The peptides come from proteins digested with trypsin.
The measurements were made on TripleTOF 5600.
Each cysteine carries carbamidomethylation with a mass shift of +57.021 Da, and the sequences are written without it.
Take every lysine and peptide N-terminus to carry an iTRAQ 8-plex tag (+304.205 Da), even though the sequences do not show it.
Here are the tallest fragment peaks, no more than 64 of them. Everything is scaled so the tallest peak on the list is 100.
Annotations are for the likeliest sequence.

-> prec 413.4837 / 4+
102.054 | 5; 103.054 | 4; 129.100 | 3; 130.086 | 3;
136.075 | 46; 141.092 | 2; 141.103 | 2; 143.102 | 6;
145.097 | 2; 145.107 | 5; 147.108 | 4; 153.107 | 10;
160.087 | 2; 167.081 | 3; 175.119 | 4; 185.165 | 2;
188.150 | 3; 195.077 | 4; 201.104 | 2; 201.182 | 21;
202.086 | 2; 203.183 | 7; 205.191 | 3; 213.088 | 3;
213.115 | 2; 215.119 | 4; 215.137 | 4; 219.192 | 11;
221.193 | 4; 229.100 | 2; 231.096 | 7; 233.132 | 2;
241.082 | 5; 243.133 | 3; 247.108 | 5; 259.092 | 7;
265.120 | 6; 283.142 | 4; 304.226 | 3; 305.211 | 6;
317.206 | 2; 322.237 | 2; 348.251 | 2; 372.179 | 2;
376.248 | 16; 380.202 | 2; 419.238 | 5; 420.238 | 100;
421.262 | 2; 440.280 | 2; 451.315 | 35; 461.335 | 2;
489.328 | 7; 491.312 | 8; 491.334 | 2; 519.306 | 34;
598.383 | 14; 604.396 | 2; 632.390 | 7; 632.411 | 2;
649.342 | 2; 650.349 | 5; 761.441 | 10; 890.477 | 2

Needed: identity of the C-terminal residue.
Lysine, written K.

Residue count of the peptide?
Length: 8 residues.

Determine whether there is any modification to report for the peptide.
None.

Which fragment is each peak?
m/z 102.05: immonium E
m/z 136.08: immonium Y
m/z 215.14: internal-IE-CO
m/z 231.10: internal-EE-CO
m/z 241.08: internal-EE-H2O
m/z 243.13: internal-IE
m/z 259.09: internal-EE
m/z 305.21: intact tag
m/z 420.24: b1
m/z 451.32: y1
m/z 491.31: a2
m/z 519.31: b2
m/z 598.38: y2
m/z 604.40: a3
m/z 632.39: b3
m/z 761.44: b4
m/z 890.48: b5

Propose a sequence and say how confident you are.
DVIEEYFK (very high)

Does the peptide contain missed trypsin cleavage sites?
Missed sites: 0.

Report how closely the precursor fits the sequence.
Compared with the calculated m/z (413.4854), the error amounts to -4.2 ppm.

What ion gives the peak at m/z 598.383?
For m/z 598.383, the assignment is y2: the last 2 residues (FK), charge 1+.

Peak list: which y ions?
y1 and y2.